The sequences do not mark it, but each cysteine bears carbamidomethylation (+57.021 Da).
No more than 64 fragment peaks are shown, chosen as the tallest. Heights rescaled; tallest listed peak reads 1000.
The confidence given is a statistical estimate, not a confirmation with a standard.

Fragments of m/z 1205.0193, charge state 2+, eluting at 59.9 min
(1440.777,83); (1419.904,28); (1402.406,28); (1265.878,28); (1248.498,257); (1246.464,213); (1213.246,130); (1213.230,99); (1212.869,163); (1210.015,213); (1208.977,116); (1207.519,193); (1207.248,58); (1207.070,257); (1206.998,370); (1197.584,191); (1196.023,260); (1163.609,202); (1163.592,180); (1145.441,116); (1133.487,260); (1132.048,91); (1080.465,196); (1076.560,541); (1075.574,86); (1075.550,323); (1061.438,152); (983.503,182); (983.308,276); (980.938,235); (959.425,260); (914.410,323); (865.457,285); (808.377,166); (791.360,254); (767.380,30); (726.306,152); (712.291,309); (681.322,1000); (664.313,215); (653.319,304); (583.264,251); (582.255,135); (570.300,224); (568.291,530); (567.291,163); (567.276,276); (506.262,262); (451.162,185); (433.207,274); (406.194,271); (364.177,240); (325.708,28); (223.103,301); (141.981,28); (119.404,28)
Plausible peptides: no confident match
Precursor neutral mass: 2408.024 Da

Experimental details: The sample: organism: Macaca fascicularis; material: sperm. The digesting enzyme was trypsin. Note that the instrument was timsTOF Pro.